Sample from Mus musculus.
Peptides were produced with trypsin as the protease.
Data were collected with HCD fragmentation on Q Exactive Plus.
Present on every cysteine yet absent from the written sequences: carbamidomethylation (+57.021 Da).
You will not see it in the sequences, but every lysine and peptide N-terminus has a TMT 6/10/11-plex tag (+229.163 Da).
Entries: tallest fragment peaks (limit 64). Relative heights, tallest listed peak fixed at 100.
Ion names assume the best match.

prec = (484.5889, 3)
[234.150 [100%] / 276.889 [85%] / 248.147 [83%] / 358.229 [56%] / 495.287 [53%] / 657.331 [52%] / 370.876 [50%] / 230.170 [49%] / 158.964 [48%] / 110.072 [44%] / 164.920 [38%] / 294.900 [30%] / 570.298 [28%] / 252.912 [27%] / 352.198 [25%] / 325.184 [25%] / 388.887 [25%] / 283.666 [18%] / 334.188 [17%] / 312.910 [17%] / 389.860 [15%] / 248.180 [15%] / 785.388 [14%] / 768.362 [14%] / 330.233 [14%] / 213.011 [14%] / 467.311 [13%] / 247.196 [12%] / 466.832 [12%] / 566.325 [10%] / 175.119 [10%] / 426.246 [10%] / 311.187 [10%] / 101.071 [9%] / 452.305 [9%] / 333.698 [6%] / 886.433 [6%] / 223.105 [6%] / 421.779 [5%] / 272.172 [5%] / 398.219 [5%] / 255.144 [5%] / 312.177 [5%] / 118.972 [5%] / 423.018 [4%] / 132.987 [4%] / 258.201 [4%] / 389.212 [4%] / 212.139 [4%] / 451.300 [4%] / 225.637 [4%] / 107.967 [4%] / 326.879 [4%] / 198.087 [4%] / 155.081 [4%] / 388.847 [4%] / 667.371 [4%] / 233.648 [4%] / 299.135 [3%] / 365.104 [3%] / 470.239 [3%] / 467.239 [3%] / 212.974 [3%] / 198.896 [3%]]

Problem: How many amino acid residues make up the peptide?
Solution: It contains 12 residues.

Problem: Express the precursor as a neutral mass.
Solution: (m/z − 1.00728) × 3 = 1450.745 Da.

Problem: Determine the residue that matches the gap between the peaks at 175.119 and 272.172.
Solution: gap=97.053; residue=proline (P); residue mass=97.053

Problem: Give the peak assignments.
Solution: y1 at 175.119 | y2 at 272.172 | y4 at 426.246 | y6 at 570.298 | y7 at 657.331 | y8 at 785.388 | y9 at 886.433 | b1 at 358.229 | b2 at 495.287 | b2^2 at 248.147 | b3 at 566.325 | b3^2 at 283.666 | b4 at 667.371 | b4^2 at 334.188 | b5^2 at 398.219 | y2-NH3 at 255.144 | y3-NH3 at 352.198 | y8-NH3 at 768.362 | y10-H2O^2 at 470.239 | b4-H2O^2 at 325.184 | b5-H2O^2 at 389.212 | a1 at 330.233 | internal GP at 155.081 | internal SGGP at 299.135 | imm(Q) at 101.071 | imm(H) at 110.072 | cleaved tag at 230.170

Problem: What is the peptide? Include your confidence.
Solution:
1) QHATQSSGGPPR - 99%

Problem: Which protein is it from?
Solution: Caspase recruitment domain family, member 6 (Card6, E9PWH2), residues 421 to 432.

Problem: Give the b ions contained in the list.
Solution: b1, b2, b3, b4 and b5.

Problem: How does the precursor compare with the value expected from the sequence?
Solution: A theoretical m/z of 484.5899 puts the error at -2.1 ppm.

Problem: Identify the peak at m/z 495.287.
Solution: At m/z 495.287 the ion is b2, which denotes the first 2 residues (QH), charge 1+.